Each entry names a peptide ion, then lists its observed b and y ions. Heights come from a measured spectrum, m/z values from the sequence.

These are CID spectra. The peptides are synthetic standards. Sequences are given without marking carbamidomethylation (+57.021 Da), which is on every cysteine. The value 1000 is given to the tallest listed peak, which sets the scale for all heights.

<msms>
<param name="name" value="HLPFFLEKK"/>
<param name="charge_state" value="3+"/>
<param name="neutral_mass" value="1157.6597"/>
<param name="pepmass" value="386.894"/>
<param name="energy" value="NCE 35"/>
<Mz>138.108 147.113 202.629 248.139 251.150 259.171 275.208 321.674 332.705 348.203 378.216 404.250 406.239 442.737 454.766 495.271 506.784 511.308 517.334 642.340 664.403 755.424 811.471 884.466 908.524</Mz>
<RelativeIntensity>51 90 1 4 355 232 332 45 231 43 60 355 9 32 415 1000 5 162 823 597 139 92 10 75 2</RelativeIntensity>
<ion>"y2++" "y1+" "y3++" "b4++" "b2+" "y4++" "y2+" "b5++" "y5++" "b3+" "b6++" "y3+" "y6++" "b7++" "y7++" "b4+" "b8++" "y8++" "y4+" "b5+" "y5+" "b6+" "y6+" "b7+" "y7+"</ion>
</msms>

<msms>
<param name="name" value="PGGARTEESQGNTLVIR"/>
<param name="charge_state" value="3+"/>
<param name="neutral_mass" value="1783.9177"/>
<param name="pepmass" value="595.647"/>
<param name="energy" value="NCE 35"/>
<Mz>175.119 212.103 220.124 250.681 270.648 283.140 288.203 301.205 335.169 358.227 387.271 399.691 439.241 443.207 450.767 494.283 500.355 507.236 535.747 540.289 558.804 592.768 601.403 623.325 643.292 669.331 673.849 699.834 715.446 749.368 751.900 772.468 798.374 805.910 815.929 844.440 885.406 900.526 987.558 1013.465 1070.486 1116.601 1184.529 1245.643 1346.691 1497.729</Mz>
<RelativeIntensity>41 16 17 7 27 34 143 8 83 10 354 323 47 288 55 55 426 719 199 39 28 2 239 8 210 146 20 89 276 159 58 1000 348 49 347 859 186 86 71 94 51 16 10 2 2 2</RelativeIntensity>
<ion>"y1+" "b3+" "b5++" "y4++" "b6++" "b4+" "y2+" "y5++" "b7++" "y6++" "y3+" "b8++" "b5+" "b9++" "y8++" "y9++" "y4+" "b10++" "b11++" "b6+" "y10++" "b12++" "y5+" "y11++" "b13++" "b7+" "y12++" "b14++" "y6+" "b15++" "y13++" "y7+" "b8+" "b16++" "y15++" "y16++" "b9+" "y8+" "y9+" "b10+" "b11+" "y10+" "b12+" "y11+" "y12+" "b15+"</ion>
</msms>

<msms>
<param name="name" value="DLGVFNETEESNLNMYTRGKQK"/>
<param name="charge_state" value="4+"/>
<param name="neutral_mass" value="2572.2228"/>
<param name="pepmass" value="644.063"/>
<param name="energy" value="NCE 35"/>
<Mz>202.137 206.134 229.118 239.817 275.171 286.140 294.171 337.852 359.222 385.208 403.266 413.561 440.754 451.575 460.288 480.586 506.274 523.600 532.277 563.295 566.614 600.297 616.389 619.837 646.320 676.859 717.437 720.375 767.027 775.362 782.378 784.896 809.713 820.073 849.417 876.410 880.500 899.941 964.463 1005.452 1011.540 1021.484 1057.478 1095.018 1125.583 1134.495 1144.552 1150.037 1221.527 1238.667 1335.570 1352.710</Mz>
<RelativeIntensity>131 4 839 40 15 857 47 15 37 1000 28 52 54 54 48 125 65 56 178 277 130 374 758 413 17 248 127 646 164 127 320 858 289 108 601 96 60 653 179 61 18 169 13 153 4 31 8 7 8 3 7 2</RelativeIntensity>
<ion>"y3++" "y5+++" "b2+" "y6+++" "y2+" "b3+" "y7+++" "y8+++" "y6++" "b4+" "y3+" "y10+++" "y7++" "y11+++" "y4+" "y12+++" "y8++" "y13+++" "b5+" "y9++" "y14+++" "y15+++" "y5+" "y10++" "b6+" "y11++" "y6+" "y12++" "b20+++" "b7+" "y20+++" "y13++" "b21+++" "y21+++" "y14++" "b8+" "y7+" "y15++" "y16++" "b9+" "y8+" "y17++" "b18++" "y18++" "y9+" "b10+" "y19++" "b20++" "b11+" "y10+" "b12+" "y11+"</ion>
</msms>

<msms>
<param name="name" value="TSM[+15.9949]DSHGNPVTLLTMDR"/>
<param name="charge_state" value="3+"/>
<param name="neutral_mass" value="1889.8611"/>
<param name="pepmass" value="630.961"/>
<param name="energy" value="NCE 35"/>
<Mz>189.087 211.097 261.621 290.146 318.163 336.122 338.124 366.634 374.705 421.186 423.656 425.229 451.149 472.182 522.234 523.289 538.181 572.240 580.311 608.821 635.318 677.351 685.324 720.867 735.848 748.402 778.380 801.369 846.305 849.450 851.898 858.882 943.357 948.518 1042.426 1045.571 1143.474 1256.558 1369.642</Mz>
<RelativeIntensity>1 2 5 20 4 2 5 2 9 169 14 26 12 159 1000 164 36 237 13 74 62 38 203 11 210 118 70 43 113 554 80 20 8 14 78 14 12 6 2</RelativeIntensity>
<ion>"b2+" "y3++" "y4++" "y2+" "y5++" "b3+" "b6++" "b7++" "y6++" "y3+" "b8++" "y7++" "b4+" "b9++" "y4+" "y9++" "b5+" "b11++" "y10++" "y11++" "y5+" "y12++" "b13++" "y13++" "b14++" "y6+" "y14++" "b15++" "b8+" "y7+" "y15++" "b16++" "b9+" "y8+" "b10+" "y9+" "b11+" "b12+" "b13+"</ion>
</msms>

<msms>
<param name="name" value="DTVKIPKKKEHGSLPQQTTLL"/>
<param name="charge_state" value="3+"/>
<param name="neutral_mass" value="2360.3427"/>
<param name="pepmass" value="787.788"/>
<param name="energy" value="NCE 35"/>
<Mz>245.186 279.168 316.150 346.234 391.742 444.245 447.281 519.837 557.329 584.358 652.888 654.382 662.349 681.399 703.398 724.915 726.396 781.457 782.477 790.444 800.451 829.983 854.491 894.012 903.018 910.572 913.535 958.042 959.560 1000.567 1008.565 1023.607 1057.589 1059.089 1073.141 1115.631 1123.665 1167.710 1194.648 1304.769 1323.690 1361.790 1451.785 1561.906 1579.880 1707.975</Mz>
<RelativeIntensity>59 1 33 29 6 100 46 24 399 26 162 41 143 85 40 138 329 28 7 3 281 97 7 776 449 39 56 1000 432 144 646 260 46 818 94 178 1 11 35 4 11 2 5 11 1 1</RelativeIntensity>
<ion>"y2+" "b5++" "b3+" "y3+" "b7++" "b4+" "y4+" "b9++" "b5+" "b10++" "b11++" "b6+" "y12++" "b12++" "y6+" "b13++" "y13++" "b14++" "b7+" "y14++" "y7+" "b15++" "y15++" "b16++" "y16++" "b8+" "y8+" "b17++" "y17++" "y9+" "b18++" "y18++" "y10+" "b19++" "y19++" "b20++" "y20++" "b10+" "y11+" "b11+" "y12+" "b12+" "y13+" "b14+" "y14+" "y15+"</ion>
</msms>

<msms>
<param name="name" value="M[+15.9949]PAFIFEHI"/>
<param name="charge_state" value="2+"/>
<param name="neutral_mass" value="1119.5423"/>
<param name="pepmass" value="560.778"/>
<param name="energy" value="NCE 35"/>
<Mz>245.095 269.161 273.140 316.133 398.203 403.216 438.734 463.201 487.261 495.231 545.272 576.285 658.356 723.353 805.424 852.396 876.461 973.514 989.455</Mz>
<RelativeIntensity>330 170 6 171 80 33 75 325 170 1000 829 103 415 23 531 163 426 168 56</RelativeIntensity>
<ion>"b2+" "y2+" "y4++" "b3+" "y3+" "y6++" "y7++" "b4+" "y8++" "b8++" "y4+" "b5+" "y5+" "b6+" "y6+" "b7+" "y7+" "y8+" "b8+"</ion>
</msms>

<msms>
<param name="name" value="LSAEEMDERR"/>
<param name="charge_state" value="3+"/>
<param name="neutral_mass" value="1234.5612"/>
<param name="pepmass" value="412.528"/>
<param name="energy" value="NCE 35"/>
<Mz>166.114 175.119 201.123 230.635 272.160 288.148 331.220 353.669 418.190 460.263 482.711 518.230 530.246 531.232 561.746 575.290 661.286 706.330 776.313 905.356</Mz>
<RelativeIntensity>10 5 92 88 2 1 9 20 16 4 84 1000 6 4 749 1 1 2 13 1</RelativeIntensity>
<ion>"y2++" "y1+" "b2+" "y3++" "b3+" "y4++" "y2+" "y5++" "y6++" "y3+" "y7++" "y8++" "b5+" "b9++" "y9++" "y4+" "b6+" "y5+" "b7+" "b8+"</ion>
</msms>

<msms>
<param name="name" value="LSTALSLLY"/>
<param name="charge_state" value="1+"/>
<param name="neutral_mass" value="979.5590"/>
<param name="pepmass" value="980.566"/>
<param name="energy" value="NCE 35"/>
<Mz>295.165 302.171 373.208 408.249 486.292 495.281 573.324 608.365 679.403 686.408 780.450 799.492 867.482</Mz>
<RelativeIntensity>6 2 34 9 106 36 168 27 13 722 43 1000 20</RelativeIntensity>
<ion>"y2+" "b3+" "b4+" "y3+" "b5+" "y4+" "b6+" "y5+" "y6+" "b7+" "y7+" "b8+" "y8+"</ion>
</msms>

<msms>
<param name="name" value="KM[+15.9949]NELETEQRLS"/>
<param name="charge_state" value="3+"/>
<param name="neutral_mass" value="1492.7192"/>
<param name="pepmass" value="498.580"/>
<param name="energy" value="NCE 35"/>
<Mz>188.121 219.134 252.150 260.115 276.138 316.657 316.672 367.196 375.235 390.181 431.702 431.717 496.224 503.294 519.223 552.780 560.253 609.802 632.307 632.336 638.304 683.319 694.846 733.384 761.350 862.398 862.427 975.511 991.440 1104.553 1119.499</Mz>
<RelativeIntensity>1 33 23 13 9 113 113 467 164 21 188 188 1 499 192 14 122 14 353 353 358 32 1000 224 284 86 86 1 14 1 1</RelativeIntensity>
<ion>"y3++" "y2+" "y4++" "b4++" "b2+" "b5++" "y5++" "y6++" "y3+" "b3+" "b7++" "y7++" "b8++" "y4+" "b4+" "y9++" "b9++" "y10++" "b5+" "y5+" "b10++" "y11++" "b11++" "y6+" "b6+" "b7+" "y7+" "y8+" "b8+" "y9+" "b9+"</ion>
</msms>

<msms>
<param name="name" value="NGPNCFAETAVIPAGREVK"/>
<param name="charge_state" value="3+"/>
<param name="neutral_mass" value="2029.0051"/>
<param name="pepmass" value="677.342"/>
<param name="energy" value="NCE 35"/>
<Mz>246.181 266.166 269.124 294.677 330.195 375.224 378.722 383.167 435.264 484.798 520.317 531.325 543.198 570.840 588.346 635.362 659.383 670.880 690.266 744.414 756.436 761.304 824.430 828.402 869.520 881.451 890.346 892.923 929.978 942.457 958.488 968.589 991.394 1039.626 1062.431 1140.674 1161.499 1269.716 1274.583 1487.822</Mz>
<RelativeIntensity>68 7 9 12 9 21 261 69 127 47 79 97 49 158 114 311 620 487 51 1000 580 55 754 62 123 255 62 290 265 125 57 45 19 12 41 10 61 4 39 2</RelativeIntensity>
<ion>"y2+" "y4++" "b3+" "y5++" "y6++" "y3+" "y7++" "b4+" "y8++" "y9++" "y10++" "y4+" "b5+" "y11++" "y5+" "y12++" "y6+" "y13++" "b6+" "y14++" "y7+" "b7+" "y15++" "b16++" "y8+" "y16++" "b8+" "b17++" "y17++" "b18++" "y18++" "y9+" "b9+" "y10+" "b10+" "y11+" "b11+" "y12+" "b12+" "y14+"</ion>
</msms>

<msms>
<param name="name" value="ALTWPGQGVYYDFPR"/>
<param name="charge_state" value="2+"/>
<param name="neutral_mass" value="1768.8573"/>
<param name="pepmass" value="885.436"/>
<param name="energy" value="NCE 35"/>
<Mz>272.172 286.176 419.240 472.255 480.235 508.745 534.267 569.308 601.285 626.330 649.812 697.330 742.852 754.388 793.375 811.410 849.917 860.394 910.478 959.462 1016.484 1073.542 1144.542 1201.564 1236.605 1298.616 1351.632 1484.696 1498.700 1585.743 1595.753</Mz>
<RelativeIntensity>13 29 88 43 1 2 43 13 3 7 305 70 438 52 157 15 6 153 42 24 154 33 25 62 17 1000 51 21 24 5 3</RelativeIntensity>
<ion>"y2+" "b3+" "y3+" "b4+" "y7++" "y8++" "y4+" "b5+" "y10++" "b6+" "y11++" "y5+" "y12++" "b7+" "y13++" "b8+" "y14++" "y6+" "b9+" "y7+" "y8+" "b10+" "y9+" "y10+" "b11+" "y11+" "b12+" "y12+" "b13+" "y13+" "b14+"</ion>
</msms>